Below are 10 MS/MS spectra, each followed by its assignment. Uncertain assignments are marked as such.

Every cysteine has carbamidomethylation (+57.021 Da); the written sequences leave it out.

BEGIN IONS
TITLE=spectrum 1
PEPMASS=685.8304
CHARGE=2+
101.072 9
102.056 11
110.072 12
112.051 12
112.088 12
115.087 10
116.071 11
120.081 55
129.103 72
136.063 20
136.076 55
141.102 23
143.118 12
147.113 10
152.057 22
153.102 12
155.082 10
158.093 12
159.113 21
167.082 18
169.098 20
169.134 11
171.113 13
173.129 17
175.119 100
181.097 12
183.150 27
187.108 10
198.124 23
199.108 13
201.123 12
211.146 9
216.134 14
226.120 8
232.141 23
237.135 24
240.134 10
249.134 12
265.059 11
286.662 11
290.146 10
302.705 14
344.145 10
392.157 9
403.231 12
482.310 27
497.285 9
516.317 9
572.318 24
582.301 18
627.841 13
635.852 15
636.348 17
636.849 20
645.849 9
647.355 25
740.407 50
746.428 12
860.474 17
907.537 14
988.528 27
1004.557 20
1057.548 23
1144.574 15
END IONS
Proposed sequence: KSS(+79.97)QNVMIIDR, probability 98%
Backbone bonds with an ion: 9 of 10 | Organism: Neurospora crassa
Fragment ions: 175.119 y1, 988.528 y8, 647.355 y5, 198.124 b2-H2O, 1057.548 y9-H3PO4, 636.849 prec-H3PO4++, 860.474 y7, 1144.574 y10-H3PO4, 216.134 b2, 199.108 b2-NH3, 746.428 y6, 158.093 y1-NH3, 112.088 immonium R-NH3, 403.231 y3, 290.146 y2, 516.317 y4, 101.072 immonium Q

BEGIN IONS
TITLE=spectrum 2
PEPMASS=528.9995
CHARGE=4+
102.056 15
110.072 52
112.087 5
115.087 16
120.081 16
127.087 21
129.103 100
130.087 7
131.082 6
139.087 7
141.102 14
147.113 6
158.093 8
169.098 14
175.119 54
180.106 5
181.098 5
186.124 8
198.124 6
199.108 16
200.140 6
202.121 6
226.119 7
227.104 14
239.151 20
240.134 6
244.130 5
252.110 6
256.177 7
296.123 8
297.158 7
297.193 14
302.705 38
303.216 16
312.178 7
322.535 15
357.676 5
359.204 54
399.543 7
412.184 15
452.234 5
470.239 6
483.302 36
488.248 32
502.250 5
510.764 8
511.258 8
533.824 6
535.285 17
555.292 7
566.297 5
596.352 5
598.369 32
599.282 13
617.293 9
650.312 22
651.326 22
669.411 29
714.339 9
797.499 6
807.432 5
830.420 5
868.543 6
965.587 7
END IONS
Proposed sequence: VRPSDRYEKTS(+79.97)PEEPSR, probability 75%; else VRPSDRYEKT(+79.97)SPEEPSR, probability 20%
The site of the modification is ambiguous.
Organism: Neurospora crassa
Fragment ions, taking the likeliest candidate: 175.119 y1, 359.204 y3, 488.248 y4, 651.326 b11-H3PO4++, 239.151 b2-NH3, 120.081 b2-NH3++, 102.056 immonium E, 599.282 y5-H2O, 714.339 y6, 617.293 y5, 158.093 y1-NH3, 555.292 b5, 256.177 b2, 470.239 y4-H2O, 112.087 immonium R-NH3, 502.250 b8++, 566.297 b9++, 180.106 y3++, 357.676 y6++

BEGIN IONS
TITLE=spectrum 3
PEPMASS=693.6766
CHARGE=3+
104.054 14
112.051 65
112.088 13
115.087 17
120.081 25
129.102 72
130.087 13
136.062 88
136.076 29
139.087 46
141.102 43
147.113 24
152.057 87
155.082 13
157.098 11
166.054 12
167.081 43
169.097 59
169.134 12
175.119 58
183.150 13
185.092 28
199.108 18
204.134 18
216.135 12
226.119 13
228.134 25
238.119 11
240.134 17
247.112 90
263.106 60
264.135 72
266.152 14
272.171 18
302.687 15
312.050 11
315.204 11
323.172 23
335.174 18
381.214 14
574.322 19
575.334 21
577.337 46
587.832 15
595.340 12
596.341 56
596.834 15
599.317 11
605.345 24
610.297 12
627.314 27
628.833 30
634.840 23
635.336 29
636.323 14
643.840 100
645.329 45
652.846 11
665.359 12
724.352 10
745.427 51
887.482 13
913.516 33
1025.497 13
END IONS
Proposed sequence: SKSENVPAATT(+79.97)PAPAPVSFK, probability 50%; else SKSENVPAAT(+79.97)TPAPAPVSFK, probability 35%
The site of the modification is ambiguous.
Organism: Neurospora crassa
Fragment ions, taking the likeliest candidate: 129.102 y1-H2O, 745.427 y7, 577.337 y5, 645.329 b6, 913.516 y9, 627.314 b6-H2O, 120.081 immonium F, 147.113 y1, 199.108 b2-NH3, 381.214 y3, 130.087 y1-NH3, 216.135 b2

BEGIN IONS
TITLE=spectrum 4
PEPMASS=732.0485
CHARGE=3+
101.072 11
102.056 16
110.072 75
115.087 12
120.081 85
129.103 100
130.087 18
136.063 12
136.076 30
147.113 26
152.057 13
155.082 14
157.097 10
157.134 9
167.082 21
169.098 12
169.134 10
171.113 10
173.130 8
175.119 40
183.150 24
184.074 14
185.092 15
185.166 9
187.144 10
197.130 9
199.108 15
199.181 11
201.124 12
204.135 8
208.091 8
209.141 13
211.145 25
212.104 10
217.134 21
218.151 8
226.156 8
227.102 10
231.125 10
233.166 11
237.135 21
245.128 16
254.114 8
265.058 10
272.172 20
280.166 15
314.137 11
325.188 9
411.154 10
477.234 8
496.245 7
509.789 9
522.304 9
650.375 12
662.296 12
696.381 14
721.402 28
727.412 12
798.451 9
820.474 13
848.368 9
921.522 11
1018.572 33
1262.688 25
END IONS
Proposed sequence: LPS(+79.97)PSELKPFPTVAQTVFR, probability 95%; else LPSPS(+79.97)ELKPFPTVAQTVFR, probability 5%
The site of the modification is ambiguous.
Backbone bonds with an ion: 9 of 18 | Organism: Neurospora crassa
Fragment ions, taking the likeliest candidate: 120.081 immonium F, 175.119 y1, 1018.572 y9, 721.402 y6, 1262.688 y11, 211.145 b2, 183.150 a2, 102.056 immonium E, 280.166 b3-H3PO4, 820.474 y7, 650.375 y5, 921.522 y8, 101.072 immonium Q, 314.137 internal-PSE, 522.304 y4, 509.789 y9++

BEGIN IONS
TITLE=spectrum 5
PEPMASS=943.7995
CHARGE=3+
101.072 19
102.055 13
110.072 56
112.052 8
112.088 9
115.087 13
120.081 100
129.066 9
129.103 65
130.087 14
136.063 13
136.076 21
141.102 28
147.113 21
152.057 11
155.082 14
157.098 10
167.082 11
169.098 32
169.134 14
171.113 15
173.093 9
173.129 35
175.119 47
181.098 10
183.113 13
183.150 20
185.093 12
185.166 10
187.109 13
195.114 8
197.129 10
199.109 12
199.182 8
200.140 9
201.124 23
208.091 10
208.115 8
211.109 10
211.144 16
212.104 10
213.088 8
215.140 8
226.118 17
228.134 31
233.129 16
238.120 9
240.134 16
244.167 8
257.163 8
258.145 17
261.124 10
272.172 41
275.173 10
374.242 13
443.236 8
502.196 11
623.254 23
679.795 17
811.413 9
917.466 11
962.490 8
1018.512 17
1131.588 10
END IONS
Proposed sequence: INPYM(+15.99)SNPCHIELILTEADEVVQK, probability 90%
Backbone bonds with an ion: 7 of 23 | Organism: Neurospora crassa
Fragment ions: 129.103 y1-H2O, 110.072 immonium H, 228.134 b2, 136.076 immonium Y, 147.113 y1, 101.072 immonium Q, 258.145 y2-NH3, 1018.512 y9, 130.087 y1-NH3, 102.055 immonium E, 374.242 y3, 917.466 y8, 275.173 y2, 211.109 b2-NH3, 1131.588 y10, 200.140 a2, 257.163 y2-H2O

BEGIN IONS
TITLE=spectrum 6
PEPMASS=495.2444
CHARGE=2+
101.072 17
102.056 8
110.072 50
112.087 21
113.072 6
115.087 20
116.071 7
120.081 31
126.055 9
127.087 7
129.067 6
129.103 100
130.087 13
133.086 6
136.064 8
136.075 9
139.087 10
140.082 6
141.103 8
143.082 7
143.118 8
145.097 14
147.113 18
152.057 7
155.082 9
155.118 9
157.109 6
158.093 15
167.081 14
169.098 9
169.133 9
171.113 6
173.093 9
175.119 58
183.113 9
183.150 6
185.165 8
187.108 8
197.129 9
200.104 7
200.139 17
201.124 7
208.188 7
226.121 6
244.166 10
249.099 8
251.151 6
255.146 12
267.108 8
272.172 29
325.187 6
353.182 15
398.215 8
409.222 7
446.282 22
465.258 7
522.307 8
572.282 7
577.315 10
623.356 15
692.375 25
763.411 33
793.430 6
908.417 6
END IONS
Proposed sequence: KAS(+79.97)TLFSR, probability 98%
Backbone bonds with an ion: 5 of 7 | Organism: Neurospora crassa
Fragment ions: 175.119 y1, 763.411 y7-H3PO4, 120.081 immonium F, 692.375 y6-H3PO4, 112.087 immonium R-NH3, 200.139 b2, 158.093 y1-NH3, 623.356 y5, 183.113 b2-NH3, 522.307 y4, 409.222 y3, 157.109 y1-H2O

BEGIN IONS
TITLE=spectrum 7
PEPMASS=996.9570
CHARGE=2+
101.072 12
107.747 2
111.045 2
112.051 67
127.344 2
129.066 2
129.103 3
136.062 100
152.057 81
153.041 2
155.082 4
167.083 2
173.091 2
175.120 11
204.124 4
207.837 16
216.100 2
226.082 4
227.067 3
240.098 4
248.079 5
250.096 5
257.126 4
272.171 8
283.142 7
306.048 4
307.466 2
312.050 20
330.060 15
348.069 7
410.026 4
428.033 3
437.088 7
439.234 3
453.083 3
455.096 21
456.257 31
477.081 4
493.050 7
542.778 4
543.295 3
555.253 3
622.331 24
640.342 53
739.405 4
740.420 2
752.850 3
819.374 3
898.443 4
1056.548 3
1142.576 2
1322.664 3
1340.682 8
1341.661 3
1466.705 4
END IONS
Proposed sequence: ATQQGS(+79.97)PTSTSGAVPSPPSR, probability 90%
Backbone bonds with an ion: 8 of 19 | Organism: Neurospora crassa
Fragment ions: 640.342 y6, 456.257 y4, 622.331 y6-H2O, 101.072 immonium Q, 175.120 y1, 1340.682 y14, 283.142 b3-H2O, 739.405 y7, 155.082 b2-H2O, 1466.705 y16-H3PO4, 555.253 b6-H3PO4, 543.295 y5, 439.234 y4-NH3, 1322.664 y14-H2O, 216.100 internal-SGA, 1142.576 y12, 173.091 b2

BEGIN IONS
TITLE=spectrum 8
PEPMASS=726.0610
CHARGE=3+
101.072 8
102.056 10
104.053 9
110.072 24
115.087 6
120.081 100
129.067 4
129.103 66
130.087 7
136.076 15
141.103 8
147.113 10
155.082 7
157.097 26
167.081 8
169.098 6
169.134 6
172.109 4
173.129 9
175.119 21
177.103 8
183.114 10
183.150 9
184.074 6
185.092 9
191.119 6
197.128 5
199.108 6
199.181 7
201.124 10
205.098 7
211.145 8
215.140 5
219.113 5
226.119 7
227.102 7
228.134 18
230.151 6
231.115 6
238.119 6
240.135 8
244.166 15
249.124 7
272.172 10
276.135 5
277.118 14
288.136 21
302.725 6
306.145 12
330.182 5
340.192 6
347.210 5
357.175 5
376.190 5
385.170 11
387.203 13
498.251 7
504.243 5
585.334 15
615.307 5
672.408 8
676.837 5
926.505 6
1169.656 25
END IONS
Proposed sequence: VGAFEVGFTVPSAEIAQTKPK, probability 90%
Backbone bonds with an ion: 7 of 20 | Organism: Neurospora crassa
Fragment ions: 120.081 immonium F, 129.103 a2, 157.097 b2, 1169.656 y11, 288.136 internal-GFT-H2O, 228.134 b3, 244.166 y2, 585.334 y11++, 277.118 internal-FE, 306.145 internal-GFT, 385.170 internal-PSAE, 102.056 immonium E, 147.113 y1, 201.124 internal-TV, 183.114 internal-TV-H2O, 185.092 internal-PS, 173.129 internal-TV-CO, 672.408 y6, 177.103 internal-GF-CO, 167.081 internal-PS-H2O, 101.072 immonium Q, 130.087 y1-NH3, 205.098 internal-GF, 249.124 internal-FT, 191.119 internal-AF-CO, 230.151 internal-TK, 169.134 internal-VP-CO, 231.115 internal-FT-H2O, 504.243 b5, 276.135 internal-GAF, 376.190 internal-FEV, 219.113 internal-AF, 197.128 internal-VP, 129.067 internal-GA

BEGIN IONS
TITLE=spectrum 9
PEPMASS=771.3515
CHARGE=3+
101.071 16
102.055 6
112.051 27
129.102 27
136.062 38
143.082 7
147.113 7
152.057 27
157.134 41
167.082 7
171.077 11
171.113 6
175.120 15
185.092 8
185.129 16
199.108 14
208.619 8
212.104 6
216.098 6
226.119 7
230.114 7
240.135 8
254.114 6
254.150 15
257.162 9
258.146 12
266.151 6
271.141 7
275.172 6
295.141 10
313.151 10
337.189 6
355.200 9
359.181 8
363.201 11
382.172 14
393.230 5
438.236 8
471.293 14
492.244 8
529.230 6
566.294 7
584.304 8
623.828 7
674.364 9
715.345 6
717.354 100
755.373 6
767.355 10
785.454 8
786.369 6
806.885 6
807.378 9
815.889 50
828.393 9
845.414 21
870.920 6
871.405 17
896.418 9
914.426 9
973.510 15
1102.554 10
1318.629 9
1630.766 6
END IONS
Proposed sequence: ALS(+79.97)TTQPSQSEEKQPQETSR, probability 70%; else ALST(+79.97)TQPSQSEEKQPQETSR, probability 15%; else ALSTT(+79.97)QPSQSEEKQPQETSR, probability 10%
The site of the modification is ambiguous.
Organism: Neurospora crassa
Fragment ions, taking the likeliest candidate: 717.354 y6, 815.889 y14++, 157.134 a2, 845.414 y7, 871.405 y15-NH3++, 101.071 immonium Q, 185.129 b2, 175.120 y1, 973.510 y8, 254.150 b3-H3PO4, 258.146 internal-EK, 363.201 y3, 295.141 internal-QPS-H2O, 313.151 internal-QPS, 1102.554 y9, 807.378 y14-NH3++, 1318.629 y11, 828.393 y7-NH3, 257.162 internal-KQ, 355.200 b4-H3PO4, 584.304 b6-H3PO4, 240.135 internal-EK-H2O, 185.092 internal-PS, 492.244 y4, 359.181 y6++, 167.082 internal-PS-H2O, 230.114 internal-TQ, 226.119 internal-QP, 870.920 y15-H2O++, 102.055 immonium E, 212.104 internal-TQ-H2O, 216.098 internal-SQ, 806.885 y14-H2O++, 1630.766 y14, 529.230 internal-PSQSE

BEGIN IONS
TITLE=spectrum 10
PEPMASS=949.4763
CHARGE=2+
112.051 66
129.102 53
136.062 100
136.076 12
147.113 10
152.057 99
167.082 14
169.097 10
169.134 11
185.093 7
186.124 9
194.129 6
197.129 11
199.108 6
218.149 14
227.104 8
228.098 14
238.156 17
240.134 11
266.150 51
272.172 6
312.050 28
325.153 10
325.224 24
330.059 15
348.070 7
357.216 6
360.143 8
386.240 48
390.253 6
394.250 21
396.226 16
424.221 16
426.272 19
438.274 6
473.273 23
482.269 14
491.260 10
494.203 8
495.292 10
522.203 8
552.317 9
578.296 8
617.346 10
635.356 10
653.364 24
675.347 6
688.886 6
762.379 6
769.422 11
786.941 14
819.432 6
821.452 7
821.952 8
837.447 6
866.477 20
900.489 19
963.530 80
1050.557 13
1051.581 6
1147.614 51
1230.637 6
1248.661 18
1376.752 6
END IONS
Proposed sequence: SAS(+79.97)PVKTPSPPPAQSPAAK, probability 90%; else S(+79.97)ASPVKTPSPPPAQSPAAK, probability 5%
The site of the modification is ambiguous.
Backbone bonds with an ion: 12 of 18 | Organism: Neurospora crassa
Fragment ions, taking the likeliest candidate: 963.530 y10, 129.102 y1-H2O, 266.150 internal-PPA, 1147.614 y12, 386.240 y4, 325.224 internal-PVK, 653.364 b7-H3PO4, 473.273 y5, 866.477 y9, 426.272 internal-PVKT, 900.489 prec-H3PO4++, 1248.661 y13, 424.221 b5-H3PO4, 218.149 y2, 228.098 b3-H3PO4, 786.941 y16++, 482.269 y10++, 1050.557 y11, 769.422 y8, 240.134 internal-PAA, 325.153 b4-H3PO4, 147.113 y1, 491.260 internal-PPPAQ, 552.317 b6-H3PO4, 494.203 a5, 578.296 internal-PPPAQS, 821.952 y17-H3PO4++ M+1, 522.203 b5, 821.452 y17-H3PO4++, 1230.637 y13-H2O, 688.886 y14++, 837.447 b9-H3PO4, 1376.752 y14

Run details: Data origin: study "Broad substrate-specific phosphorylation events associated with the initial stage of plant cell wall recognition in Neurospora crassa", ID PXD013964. The sample originates from Neurospora crassa. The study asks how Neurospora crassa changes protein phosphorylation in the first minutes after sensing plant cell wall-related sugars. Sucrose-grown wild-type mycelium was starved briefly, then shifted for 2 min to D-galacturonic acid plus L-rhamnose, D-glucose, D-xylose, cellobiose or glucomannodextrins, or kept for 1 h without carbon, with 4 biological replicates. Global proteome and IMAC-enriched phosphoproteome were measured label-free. The proteins had been digested by trypsin. Instrument: Q Exactive.